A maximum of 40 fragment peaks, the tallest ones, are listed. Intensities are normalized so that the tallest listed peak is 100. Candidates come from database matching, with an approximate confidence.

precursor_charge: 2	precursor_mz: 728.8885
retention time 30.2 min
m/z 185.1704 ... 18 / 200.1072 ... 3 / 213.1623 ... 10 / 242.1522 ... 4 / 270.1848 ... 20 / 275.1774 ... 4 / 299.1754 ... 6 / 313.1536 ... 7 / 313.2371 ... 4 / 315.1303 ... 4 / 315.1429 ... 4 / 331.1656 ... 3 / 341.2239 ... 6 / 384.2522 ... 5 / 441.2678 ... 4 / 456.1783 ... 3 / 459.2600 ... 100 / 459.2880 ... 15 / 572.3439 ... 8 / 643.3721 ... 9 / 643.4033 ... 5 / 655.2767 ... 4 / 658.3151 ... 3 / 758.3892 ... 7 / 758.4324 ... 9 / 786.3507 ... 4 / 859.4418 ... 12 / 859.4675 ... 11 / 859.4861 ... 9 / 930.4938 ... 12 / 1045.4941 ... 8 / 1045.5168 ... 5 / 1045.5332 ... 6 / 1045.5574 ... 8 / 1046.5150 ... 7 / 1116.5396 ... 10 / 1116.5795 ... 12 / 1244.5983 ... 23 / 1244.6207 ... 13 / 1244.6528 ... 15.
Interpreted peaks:
275.18	y(3) +GAK
459.26	y(5) +PS
572.34	y(6) +I
643.37	y(7) +A
758.39	y(8) +D
859.44	y(9) +T
930.49	y(10) +A
1045.52	y(11) +D
1116.54	y(12) +A
1244.62	y(14) +GA
213.16	b(2) +VI
270.18	b(3) +G
341.22	b(4) +A
185.17	a(2)
200.11	internal GAA
242.15	internal IGA
313.15	internal PSGA
315.13	internal GAAD
Sequence: VIGAADATDAIPSGAK, probability 99%
Calculated monoisotopic mass: 1455.7569 Da
Error: +3.8 ppm
Matched intensity: 60%
Precursor neutral mass: 1455.762 Da
Order not fixed by the main ion series: V1-I2, P12-S13, G14-K16

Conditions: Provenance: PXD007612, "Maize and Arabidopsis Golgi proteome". Species listed for the study: Arabidopsis thaliana and Zea mays. Enzyme used for proteolysis: trypsin. MS/MS acquired on TripleTOF 5600.